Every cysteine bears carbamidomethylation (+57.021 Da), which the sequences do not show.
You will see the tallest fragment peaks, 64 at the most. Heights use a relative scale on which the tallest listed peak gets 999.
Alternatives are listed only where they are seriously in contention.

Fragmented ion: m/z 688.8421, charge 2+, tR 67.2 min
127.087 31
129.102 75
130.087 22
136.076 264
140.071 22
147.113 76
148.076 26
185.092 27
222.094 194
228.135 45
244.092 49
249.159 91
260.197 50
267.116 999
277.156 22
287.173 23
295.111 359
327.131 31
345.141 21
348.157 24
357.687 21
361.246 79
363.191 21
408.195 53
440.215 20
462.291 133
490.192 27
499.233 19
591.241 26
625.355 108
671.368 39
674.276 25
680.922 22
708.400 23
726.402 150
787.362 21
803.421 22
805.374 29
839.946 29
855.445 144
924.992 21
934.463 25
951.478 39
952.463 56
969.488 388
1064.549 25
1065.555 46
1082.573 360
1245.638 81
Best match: MYLNETYTTLK
Match confidence: 0.99
Precursor mass error: +0.2 ppm
Explained intensity: 83%
Bond coverage: 10 of 10
From protein: Beta-galactosidase (LOC113504558, A0A7E5WQU6)
Order taken from the database: none
Fragment annotation: 147.113 (y1); 260.197 (y2); 361.246 (y3); 462.291 (y4); 625.355 (y5); 726.402 (y6); 855.445 (y7); 969.488 (y8); 1082.573 (y9); 1245.638 (y10); 295.111 (b2); 408.195 (b3); 129.102 (y1-H2O); 130.087 (y1-NH3); 951.478 (y8-H2O); 952.463 (y8-NH3); 1065.555 (y9-NH3); 267.116 (a2); 228.135 (int(LN)); 244.092 (int(NE)); 249.159 (int(YL-CO)); 277.156 (int(YL)); 327.131 (int(NET-H2O)); 345.141 (int(NET)); 136.076 (imm. Y)

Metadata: Derived from Trichoplusia ni. Experimental condition: strain: High Five cells; material: purified recombinant human UBR4/KCMF1/CALM1 complex with copurified insect proteins; extract: HisTrap affinity and size-exclusion purification. Enzyme used for proteolysis: trypsin. Data were collected with HCD fragmentation on Orbitrap Exploris 480.